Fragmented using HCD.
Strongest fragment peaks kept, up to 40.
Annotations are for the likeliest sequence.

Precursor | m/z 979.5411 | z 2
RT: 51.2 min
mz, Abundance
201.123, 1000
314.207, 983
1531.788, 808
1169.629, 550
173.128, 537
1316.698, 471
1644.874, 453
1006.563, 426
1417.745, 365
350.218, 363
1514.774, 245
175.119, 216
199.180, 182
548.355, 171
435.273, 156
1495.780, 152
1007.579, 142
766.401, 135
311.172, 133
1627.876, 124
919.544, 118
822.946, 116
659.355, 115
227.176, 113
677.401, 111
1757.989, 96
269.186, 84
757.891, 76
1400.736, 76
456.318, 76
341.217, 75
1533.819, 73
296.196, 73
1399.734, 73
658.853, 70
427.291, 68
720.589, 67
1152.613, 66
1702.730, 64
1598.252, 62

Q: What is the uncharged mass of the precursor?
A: By the relation M = (m/z − 1.00728) × 2, M is 1957.068 Da.

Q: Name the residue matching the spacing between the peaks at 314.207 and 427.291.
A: Gap of 113.084 observed, consistent with residue mass 113.084 for leucine or isoleucine (L/I).

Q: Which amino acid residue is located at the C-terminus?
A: Arginine, written R.

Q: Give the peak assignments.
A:
y1: 175.119
y3: 435.273
y4: 548.355
y5: 677.401
y7: 919.544
y8: 1006.563
y9: 1169.629
y10: 1316.698
y10(2+): 658.853
y11: 1417.745
y12: 1531.788
y12(2+): 766.401
y13: 1644.874
y13(2+): 822.946
b2: 201.123
b3: 314.207
b4: 427.291
y9-NH3: 1152.613
y11-H2O: 1399.734
y12-NH3: 1514.774
y12-NH3(2+): 757.891
b3-H2O: 296.196
a2: 173.128
int. LI-CO: 199.180
int. LI: 227.176
int. IIN: 341.217
y11-H2O 13C: 1400.736

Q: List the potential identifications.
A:
* SLIINTFYSNKEIFLR (very high, 99%)

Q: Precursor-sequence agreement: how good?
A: A theoretical m/z of 979.5409 puts the error at +0.2 ppm.

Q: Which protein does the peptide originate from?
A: Heat shock protein HSP 90-alpha A2 (HSP90AA2P, Q14568), residues 31 to 46 (other genes whose proteins hold it: 2).

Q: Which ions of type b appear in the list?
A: b2, b3 and b4.